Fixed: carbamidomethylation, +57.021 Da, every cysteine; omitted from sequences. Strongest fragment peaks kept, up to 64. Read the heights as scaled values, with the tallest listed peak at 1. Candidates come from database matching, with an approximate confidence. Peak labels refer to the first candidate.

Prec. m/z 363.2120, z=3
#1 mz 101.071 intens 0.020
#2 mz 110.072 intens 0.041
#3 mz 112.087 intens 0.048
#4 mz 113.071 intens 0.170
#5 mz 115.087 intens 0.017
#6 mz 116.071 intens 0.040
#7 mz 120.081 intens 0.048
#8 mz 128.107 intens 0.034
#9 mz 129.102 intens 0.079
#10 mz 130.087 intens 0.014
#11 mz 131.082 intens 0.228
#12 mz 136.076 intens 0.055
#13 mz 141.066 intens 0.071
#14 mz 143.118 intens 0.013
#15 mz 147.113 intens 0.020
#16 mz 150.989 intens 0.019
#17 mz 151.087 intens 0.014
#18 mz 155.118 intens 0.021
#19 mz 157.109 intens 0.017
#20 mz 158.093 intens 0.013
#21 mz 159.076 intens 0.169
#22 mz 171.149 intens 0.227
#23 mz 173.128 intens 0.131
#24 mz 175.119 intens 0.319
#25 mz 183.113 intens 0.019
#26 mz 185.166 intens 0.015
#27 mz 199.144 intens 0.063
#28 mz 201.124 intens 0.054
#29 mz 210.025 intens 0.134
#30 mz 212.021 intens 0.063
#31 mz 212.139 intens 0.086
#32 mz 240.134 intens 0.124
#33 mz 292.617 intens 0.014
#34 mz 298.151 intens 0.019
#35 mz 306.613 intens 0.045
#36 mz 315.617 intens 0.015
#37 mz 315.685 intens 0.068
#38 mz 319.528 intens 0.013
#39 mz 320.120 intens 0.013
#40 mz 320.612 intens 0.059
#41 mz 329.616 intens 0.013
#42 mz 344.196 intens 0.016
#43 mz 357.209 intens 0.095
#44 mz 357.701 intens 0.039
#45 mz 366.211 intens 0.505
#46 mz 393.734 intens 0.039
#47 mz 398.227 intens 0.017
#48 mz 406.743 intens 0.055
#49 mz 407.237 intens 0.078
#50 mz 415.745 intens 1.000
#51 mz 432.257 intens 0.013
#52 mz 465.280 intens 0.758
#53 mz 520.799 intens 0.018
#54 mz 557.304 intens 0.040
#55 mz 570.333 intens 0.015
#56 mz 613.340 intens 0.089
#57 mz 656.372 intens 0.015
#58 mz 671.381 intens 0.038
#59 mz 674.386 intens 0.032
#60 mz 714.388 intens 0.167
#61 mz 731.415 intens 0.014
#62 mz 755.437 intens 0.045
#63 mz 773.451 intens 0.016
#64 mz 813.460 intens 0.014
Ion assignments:
y1 175.119
y5++ 315.685
y6 731.415
y6++ 366.211
y7++ 415.745
y8++ 465.280
b2 159.076
b4 357.209
b7 671.381
y1-H2O 157.109
y1-NH3 158.093
y5-NH3 613.340
y6-NH3 714.388
y6-NH3++ 357.701
y7-NH3 813.460
y7-H2O++ 406.743
b2-H2O 141.066
b3-H2O 240.134
a2 131.082
int VV-CO 171.149
int TV-CO 173.128
int TV-H2O 183.113
int VV 199.144
int TV 201.124
imm(R-NH3) 112.087
Matches:
1. GTVVTGRVE[Methyl]R | fair
2. GTVVTGR[Methyl]VER | speculative
Localization is not certain.
Precursor neutral mass: 1086.614 Da

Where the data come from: The digest was prepared with trypsin. Instrument used: Q Exactive. Fragmentation used: HCD.